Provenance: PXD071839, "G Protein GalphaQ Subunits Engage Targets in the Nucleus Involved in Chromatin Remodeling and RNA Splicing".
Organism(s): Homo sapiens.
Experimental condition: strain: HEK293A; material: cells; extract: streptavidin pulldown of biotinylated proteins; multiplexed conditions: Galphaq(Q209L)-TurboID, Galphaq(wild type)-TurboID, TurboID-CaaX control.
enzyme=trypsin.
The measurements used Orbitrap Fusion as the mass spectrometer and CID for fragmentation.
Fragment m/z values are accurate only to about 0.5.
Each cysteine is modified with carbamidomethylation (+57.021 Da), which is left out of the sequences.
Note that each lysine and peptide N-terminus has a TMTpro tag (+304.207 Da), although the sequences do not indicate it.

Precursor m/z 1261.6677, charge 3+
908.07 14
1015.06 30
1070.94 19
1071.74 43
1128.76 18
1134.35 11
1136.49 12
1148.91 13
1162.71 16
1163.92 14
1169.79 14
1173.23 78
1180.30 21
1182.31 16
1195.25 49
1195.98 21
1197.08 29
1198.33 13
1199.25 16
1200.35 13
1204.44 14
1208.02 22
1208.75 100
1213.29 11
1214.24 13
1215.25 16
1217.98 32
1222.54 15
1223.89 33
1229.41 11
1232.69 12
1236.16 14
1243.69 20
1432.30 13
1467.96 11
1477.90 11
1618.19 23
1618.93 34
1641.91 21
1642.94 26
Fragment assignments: 1641.91 y15, 908.07 b13 2+, 1015.06 b15 2+, 1071.74 b16 2+, 1432.30 b23 2+, 1467.96 b24 2+, 1618.19 b27 2+, 1182.31 b19-H2O 2+, 1642.94 y15 13C
Rank 1: LQVEHPCTEMVADVN[+0.9840]LPAAQLQIAMGIPLYR, 0.30 / LQ[+0.9840]VEHPCTEMVADVNLPAAQLQIAMGIPLYR, 0.10 / LQVEHPCTEMVADVNLPAAQLQ[+0.9840]IAMGIPLYR, 0.05 / other, 0.55
The doubt is over which residue is modified.
Precursor neutral mass: 3781.981 Da